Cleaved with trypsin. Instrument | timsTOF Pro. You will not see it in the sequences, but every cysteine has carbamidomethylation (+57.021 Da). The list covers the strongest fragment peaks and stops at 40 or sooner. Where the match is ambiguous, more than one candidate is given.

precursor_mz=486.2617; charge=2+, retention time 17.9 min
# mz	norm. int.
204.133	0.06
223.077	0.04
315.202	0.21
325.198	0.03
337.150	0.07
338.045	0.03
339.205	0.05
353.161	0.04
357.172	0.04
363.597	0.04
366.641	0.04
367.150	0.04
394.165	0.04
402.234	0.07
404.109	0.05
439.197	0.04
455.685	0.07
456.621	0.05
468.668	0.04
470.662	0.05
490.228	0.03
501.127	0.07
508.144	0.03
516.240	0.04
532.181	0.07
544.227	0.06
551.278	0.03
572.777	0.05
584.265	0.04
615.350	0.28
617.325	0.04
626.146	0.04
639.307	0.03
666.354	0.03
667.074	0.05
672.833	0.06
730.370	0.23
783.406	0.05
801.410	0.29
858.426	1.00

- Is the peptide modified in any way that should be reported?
  Negative.

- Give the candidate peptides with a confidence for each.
  #1 IGADVNSPAK	99%

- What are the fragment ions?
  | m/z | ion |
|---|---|
| 315.202 | y3 |
| 357.172 | b4 |
| 402.234 | y4 |
| 615.350 | y6 |
| 639.307 | b7-H2O |
| 730.370 | y7 |
| 783.406 | y8-H2O |
| 801.410 | y8 |
| 858.426 | y9 |

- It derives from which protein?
  NADH-ubiquinone oxidoreductase subunit (CCNA_03718, A0A0H3CCA7), residues 118 to 127.

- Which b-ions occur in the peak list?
  b4.

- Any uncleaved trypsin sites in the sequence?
  No site was missed.